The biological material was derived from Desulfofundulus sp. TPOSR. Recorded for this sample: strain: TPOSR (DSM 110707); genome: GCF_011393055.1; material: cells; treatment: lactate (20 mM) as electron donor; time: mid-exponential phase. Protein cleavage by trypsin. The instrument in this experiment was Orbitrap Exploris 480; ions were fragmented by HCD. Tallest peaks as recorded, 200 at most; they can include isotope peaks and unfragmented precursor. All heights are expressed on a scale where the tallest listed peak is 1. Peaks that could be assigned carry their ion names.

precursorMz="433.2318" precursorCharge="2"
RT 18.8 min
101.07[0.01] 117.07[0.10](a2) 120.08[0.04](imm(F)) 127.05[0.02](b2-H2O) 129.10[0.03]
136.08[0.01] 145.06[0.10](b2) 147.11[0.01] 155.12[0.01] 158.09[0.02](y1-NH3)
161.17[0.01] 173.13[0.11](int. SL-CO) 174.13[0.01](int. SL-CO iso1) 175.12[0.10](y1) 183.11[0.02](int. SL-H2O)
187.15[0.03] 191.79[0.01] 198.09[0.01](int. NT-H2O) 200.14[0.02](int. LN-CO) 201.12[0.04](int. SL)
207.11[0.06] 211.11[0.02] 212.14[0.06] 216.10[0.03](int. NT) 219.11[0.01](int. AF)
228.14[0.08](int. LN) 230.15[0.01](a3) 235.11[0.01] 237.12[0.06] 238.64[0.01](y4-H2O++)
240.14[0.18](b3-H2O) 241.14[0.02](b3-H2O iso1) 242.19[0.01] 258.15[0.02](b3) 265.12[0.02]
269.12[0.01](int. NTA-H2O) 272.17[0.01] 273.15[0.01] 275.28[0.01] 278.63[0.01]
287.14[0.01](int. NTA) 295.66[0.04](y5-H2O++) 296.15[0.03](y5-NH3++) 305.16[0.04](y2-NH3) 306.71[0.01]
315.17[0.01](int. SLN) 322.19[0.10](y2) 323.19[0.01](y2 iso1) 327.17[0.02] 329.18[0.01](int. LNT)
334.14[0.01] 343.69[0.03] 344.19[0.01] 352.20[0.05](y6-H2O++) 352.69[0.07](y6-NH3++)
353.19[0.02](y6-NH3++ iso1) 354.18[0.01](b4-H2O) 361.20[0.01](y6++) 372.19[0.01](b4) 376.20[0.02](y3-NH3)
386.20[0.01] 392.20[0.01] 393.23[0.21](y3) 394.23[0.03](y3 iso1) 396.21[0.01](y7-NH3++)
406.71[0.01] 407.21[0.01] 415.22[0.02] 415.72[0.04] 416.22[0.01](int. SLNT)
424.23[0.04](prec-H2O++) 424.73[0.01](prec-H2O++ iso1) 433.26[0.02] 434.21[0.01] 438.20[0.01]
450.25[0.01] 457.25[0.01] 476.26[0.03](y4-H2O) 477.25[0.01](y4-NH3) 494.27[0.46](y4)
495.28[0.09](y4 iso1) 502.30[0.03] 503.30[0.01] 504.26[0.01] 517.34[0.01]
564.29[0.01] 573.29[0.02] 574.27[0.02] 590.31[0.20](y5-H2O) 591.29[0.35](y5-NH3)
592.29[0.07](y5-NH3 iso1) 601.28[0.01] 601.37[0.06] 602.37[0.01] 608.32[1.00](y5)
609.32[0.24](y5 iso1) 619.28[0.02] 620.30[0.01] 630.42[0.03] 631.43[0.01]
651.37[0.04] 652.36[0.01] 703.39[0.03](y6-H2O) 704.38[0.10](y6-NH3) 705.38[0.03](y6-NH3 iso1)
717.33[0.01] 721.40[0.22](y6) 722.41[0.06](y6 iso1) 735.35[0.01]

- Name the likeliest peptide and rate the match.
  - GSLNTAFR	99%